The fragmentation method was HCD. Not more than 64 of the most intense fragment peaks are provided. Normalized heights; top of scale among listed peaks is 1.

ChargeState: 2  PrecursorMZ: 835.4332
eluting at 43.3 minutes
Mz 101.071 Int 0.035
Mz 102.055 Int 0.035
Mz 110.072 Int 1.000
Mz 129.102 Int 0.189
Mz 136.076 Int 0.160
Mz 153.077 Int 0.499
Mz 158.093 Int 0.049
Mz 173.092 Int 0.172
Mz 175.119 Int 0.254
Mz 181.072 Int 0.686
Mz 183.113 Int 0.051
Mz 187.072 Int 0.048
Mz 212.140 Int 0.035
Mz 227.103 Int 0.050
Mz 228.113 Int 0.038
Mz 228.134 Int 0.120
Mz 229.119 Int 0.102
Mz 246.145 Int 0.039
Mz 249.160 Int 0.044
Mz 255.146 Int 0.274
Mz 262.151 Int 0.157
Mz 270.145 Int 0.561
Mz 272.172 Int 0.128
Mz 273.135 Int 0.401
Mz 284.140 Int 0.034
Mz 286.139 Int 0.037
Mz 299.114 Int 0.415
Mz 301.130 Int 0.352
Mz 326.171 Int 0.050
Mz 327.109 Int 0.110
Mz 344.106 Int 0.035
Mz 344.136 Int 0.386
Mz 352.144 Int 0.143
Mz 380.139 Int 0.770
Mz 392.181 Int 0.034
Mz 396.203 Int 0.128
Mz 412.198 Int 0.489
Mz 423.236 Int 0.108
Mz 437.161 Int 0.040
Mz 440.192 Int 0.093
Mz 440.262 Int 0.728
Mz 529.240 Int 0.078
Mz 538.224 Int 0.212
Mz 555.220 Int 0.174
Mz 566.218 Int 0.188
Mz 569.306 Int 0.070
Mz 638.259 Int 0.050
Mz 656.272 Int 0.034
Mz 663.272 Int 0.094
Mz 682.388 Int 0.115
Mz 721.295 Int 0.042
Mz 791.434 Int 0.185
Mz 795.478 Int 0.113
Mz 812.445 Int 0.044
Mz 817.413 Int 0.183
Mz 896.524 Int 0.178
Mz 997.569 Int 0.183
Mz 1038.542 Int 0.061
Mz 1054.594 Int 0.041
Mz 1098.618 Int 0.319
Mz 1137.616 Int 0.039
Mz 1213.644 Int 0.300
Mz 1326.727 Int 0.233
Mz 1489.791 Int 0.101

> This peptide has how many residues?
Number of residues: 14.

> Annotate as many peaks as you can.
{"175.12": "y1 +R", "272.17": "y2 +P", "440.26": "y4 +PA", "569.31": "y5 +E", "682.39": "y6 +I", "795.48": "y7 +L", "896.52": "y8 +T", "997.57": "y9 +T", "1098.62": "y10 +T", "1213.64": "y11 +D", "1326.73": "y12 +L", "1489.79": "y13 +Y", "181.07": "b1 +(carb)-H", "344.14": "b2 +Y", "158.09": "y1-17", "255.15": "y2-17", "423.24": "y4-17", "153.08": "a1", "227.10": "int(EP)", "229.12": "int(LD)", "392.18": "int(YLD)", "102.06": "Imm-E", "110.07": "Imm-H", "136.08": "Imm-Y"}

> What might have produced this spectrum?
1) (carb)-HYLDTTTLIEPAPR (99%)

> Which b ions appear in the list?
b1 and b2.

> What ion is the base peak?
m/z 110.072: Imm-H, the immonium ion of histidine.